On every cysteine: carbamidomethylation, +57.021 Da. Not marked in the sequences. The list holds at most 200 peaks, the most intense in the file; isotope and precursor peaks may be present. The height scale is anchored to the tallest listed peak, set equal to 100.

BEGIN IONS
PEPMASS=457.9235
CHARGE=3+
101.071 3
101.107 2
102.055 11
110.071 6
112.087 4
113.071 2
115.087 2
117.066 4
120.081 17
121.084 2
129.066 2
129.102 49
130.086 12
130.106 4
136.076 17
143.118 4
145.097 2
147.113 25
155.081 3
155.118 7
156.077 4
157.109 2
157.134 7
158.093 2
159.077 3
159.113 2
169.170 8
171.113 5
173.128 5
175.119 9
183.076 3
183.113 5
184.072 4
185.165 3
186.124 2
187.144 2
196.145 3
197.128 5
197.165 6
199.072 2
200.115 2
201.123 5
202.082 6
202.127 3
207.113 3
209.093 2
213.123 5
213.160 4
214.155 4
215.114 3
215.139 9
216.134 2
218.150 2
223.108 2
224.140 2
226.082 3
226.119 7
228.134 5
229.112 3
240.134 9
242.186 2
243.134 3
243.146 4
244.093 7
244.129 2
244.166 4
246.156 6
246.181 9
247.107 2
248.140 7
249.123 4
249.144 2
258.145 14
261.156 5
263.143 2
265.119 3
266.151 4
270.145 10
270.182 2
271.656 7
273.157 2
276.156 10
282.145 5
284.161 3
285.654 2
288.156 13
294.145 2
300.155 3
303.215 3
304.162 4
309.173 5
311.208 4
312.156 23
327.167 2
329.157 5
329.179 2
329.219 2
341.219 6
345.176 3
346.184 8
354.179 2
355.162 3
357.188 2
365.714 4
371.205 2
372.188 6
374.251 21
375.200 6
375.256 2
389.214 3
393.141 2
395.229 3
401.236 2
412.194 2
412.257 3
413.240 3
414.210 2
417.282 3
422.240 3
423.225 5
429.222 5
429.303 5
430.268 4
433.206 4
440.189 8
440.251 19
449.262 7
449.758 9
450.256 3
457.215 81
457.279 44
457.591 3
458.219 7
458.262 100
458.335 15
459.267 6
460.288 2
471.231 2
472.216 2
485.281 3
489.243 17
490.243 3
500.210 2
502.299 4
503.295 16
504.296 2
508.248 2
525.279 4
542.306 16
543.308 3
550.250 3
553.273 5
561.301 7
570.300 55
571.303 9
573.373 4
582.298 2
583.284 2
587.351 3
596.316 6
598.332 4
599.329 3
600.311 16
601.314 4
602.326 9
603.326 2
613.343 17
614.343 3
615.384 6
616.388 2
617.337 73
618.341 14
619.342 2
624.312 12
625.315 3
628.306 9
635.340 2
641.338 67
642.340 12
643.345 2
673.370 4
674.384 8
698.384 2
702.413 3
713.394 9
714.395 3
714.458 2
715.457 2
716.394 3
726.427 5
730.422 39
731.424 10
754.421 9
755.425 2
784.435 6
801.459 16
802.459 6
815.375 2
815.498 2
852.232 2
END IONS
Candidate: KSIPTDN[Deamidated]QIKAR
Reliability: highly likely
PTMs: deamidation on N7
Formula: C58H102N18O20
Share of listed intensity explained: 9%
Measured neutral mass: 1370.749 Da
Marked peaks: {"175.119": "y1", "246.156": "y2", "374.251": "y3", "730.422": "y6", "365.714": "y6^2", "423.225": "y7^2", "216.134": "b2", "329.219": "b3", "157.109": "y1-18", "158.093": "y1-17", "713.394": "y6-17", "311.208": "b3-18", "101.107": "a1", "101.071": "Q immonium", "112.087": "R-17 immonium", "375.256": "y3 M+1", "714.395": "y6-17 M+1", "731.424": "y6 M+1"}

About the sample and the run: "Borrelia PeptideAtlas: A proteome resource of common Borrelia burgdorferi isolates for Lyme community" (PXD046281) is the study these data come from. Source organism: Borreliella burgdorferi. Recorded for this sample: run type: fraction series; strain: B31-5A4; extract: total proteome, high pH reversed-phase fractionation; fraction: fraction 11.